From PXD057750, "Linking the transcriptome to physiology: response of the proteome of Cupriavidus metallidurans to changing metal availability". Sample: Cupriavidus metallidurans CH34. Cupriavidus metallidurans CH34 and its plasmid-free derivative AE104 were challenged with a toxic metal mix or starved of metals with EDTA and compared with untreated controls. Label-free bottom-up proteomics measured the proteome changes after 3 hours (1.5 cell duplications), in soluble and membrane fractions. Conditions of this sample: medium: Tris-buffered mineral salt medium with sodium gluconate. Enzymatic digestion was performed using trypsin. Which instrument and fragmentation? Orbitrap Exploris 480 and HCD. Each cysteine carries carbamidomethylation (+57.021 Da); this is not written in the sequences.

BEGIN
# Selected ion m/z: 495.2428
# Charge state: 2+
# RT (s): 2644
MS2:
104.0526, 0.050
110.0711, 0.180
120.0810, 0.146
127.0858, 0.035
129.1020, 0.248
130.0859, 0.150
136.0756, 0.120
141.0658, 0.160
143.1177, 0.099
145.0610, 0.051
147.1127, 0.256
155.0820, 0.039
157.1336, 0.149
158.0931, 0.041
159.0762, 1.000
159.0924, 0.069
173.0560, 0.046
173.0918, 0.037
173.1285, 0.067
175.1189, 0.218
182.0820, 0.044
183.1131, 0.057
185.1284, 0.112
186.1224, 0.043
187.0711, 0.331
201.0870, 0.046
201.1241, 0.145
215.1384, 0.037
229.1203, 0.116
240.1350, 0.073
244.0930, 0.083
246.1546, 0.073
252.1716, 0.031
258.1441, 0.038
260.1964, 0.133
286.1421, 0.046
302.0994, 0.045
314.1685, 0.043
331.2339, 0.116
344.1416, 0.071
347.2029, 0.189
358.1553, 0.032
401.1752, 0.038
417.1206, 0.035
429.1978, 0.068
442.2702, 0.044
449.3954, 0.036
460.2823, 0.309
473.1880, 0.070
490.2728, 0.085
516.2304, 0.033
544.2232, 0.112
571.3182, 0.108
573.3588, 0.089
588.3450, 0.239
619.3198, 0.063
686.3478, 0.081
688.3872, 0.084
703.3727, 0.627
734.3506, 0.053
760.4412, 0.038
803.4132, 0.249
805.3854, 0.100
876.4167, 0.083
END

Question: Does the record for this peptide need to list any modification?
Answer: Yes: deamidation on N3.

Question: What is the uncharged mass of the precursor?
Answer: Neutral mass: 988.471 Da; formula: (m/z − 1.00728) × 2.

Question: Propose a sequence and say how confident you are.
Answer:
1. DAN(deam)DIEALK 99%

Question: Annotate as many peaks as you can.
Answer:
| m/z | ion |
|---|---|
| 147.1127 | y1+ |
| 260.1964 | y2+ |
| 331.2339 | y3+ |
| 573.3588 | y5+ |
| 688.3872 | y6+ |
| 803.4132 | y7+ |
| 187.0711 | b2+ |
| 302.0994 | b3+ |
| 417.1206 | b4+ |
| 129.1020 | y1-H2O+ |
| 130.0859 | y1-NH3+ |
| 442.2702 | y4-H2O+ |
| 159.0762 | a2+ |
| 314.1685 | int(IEA) |
| 429.1978 | int(DIEA) |
| 473.1880 | int(N(deam)DIE) |

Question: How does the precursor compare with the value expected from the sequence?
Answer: Computed m/z 495.2429, giving -0.3 ppm error.

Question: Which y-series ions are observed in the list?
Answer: y1, y2, y3, y5, y6 and y7.

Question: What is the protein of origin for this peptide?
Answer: Aspartate-semialdehyde dehydrogenase (asd, Q1LKH8), residues 55 to 63.